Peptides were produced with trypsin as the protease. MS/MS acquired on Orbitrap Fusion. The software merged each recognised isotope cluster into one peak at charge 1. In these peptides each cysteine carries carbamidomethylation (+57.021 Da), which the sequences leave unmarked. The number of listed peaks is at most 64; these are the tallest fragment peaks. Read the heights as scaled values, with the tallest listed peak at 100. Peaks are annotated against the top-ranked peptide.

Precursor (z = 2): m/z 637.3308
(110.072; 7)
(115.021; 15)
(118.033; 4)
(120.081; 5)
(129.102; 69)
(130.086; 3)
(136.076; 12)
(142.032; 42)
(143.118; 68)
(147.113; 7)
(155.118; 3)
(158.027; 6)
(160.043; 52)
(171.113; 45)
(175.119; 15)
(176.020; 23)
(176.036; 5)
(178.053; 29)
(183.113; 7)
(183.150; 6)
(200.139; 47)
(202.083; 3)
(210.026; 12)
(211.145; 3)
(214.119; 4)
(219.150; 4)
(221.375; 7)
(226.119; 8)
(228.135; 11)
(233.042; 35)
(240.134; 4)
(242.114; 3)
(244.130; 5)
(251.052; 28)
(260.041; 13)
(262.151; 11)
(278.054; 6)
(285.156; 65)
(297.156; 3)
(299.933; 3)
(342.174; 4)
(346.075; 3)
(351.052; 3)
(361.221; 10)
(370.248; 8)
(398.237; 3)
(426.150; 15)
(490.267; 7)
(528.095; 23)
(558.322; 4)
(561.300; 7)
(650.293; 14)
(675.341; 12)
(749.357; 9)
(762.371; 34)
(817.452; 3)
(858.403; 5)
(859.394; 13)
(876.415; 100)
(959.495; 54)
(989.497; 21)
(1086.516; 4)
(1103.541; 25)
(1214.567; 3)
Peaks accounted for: 175.119: y1 +R; 262.151: y2 +S; 361.221: y3 +V; 490.267: y4 +E; 561.300: y5 +A; 675.341: y6 +N; 762.371: y7 +S; 876.415: y8 +N; 989.497: y9 +I; 1103.541: y10 +N; 171.113: b2 +AV; 285.156: b3 +N; 398.237: b4 +I; 858.403: y8-H2O; 859.394: y8-NH3; 1086.516: y10-NH3; 143.118: a2; 370.248: a4; 200.139: internal NI-CO; 202.083: internal NS; 214.119: internal VN; 228.135: internal NI
Top candidate: AVNINSNAEVSR
Match confidence: secure
Formula: C51H88N18O20; Precursor mass error: +3.8 ppm; Bonds covered: 10 of 11; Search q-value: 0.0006; Measured neutral mass: 1272.647 Da; Stretches of unproven order: A1-V2